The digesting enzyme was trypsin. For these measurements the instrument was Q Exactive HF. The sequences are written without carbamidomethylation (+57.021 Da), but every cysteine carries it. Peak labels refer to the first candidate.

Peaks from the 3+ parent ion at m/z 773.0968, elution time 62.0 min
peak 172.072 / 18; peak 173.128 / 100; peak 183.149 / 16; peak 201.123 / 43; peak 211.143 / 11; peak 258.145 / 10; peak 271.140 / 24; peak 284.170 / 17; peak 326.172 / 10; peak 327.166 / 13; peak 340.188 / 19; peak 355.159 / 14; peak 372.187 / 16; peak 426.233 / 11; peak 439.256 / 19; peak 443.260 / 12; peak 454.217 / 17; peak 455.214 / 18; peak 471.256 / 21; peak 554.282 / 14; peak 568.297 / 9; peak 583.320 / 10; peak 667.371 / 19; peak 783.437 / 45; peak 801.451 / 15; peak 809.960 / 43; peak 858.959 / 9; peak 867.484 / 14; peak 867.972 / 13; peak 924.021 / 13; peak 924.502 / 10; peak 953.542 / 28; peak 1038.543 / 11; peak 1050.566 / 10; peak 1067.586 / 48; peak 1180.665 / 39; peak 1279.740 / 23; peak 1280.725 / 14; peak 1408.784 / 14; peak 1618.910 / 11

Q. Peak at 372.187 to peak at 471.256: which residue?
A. A gap of 99.069 fits valine (V), residue mass 99.068.

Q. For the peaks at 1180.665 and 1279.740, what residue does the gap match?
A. The difference is 99.075, which corresponds to valine (V), residue mass 99.068.

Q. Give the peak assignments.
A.
284.170,y2 +HK
583.320,y5 +EGL
953.542,y9
1067.586,y10 +N
1180.665,y11 +I
1279.740,y12 +V
1408.784,y13 +E
1618.910,y15 +PL
809.960,y15(2+)
867.484,y16(2+) +D
924.021,y17(2+) +I
201.123,b2 +SL
258.145,b3 +G
372.187,b4 +N
471.256,b5 +V
1038.543,b10
340.188,y6-17(2+)
1050.566,y10-17
801.451,y15-17(2+)
858.959,y16-17(2+)
355.159,b4-17
173.128,a2
443.260,a5
172.072,internal GN
183.149,internal PL-28
211.143,internal PL
271.140,internal GNV
326.172,internal IDP
439.256,internal IDPL
455.214,internal DPLE

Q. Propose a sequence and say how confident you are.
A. SLGNVIDPLEVINGVTLEGLHK (confidence 0.99)

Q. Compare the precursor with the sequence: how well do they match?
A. m/z (calc) = 773.0969; error = -0.1 ppm.

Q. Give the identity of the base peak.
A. The m/z 173.128 peak is a2, meaning the first 2 residues (SL), charge 1+, minus CO.

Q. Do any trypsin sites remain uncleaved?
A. Zero.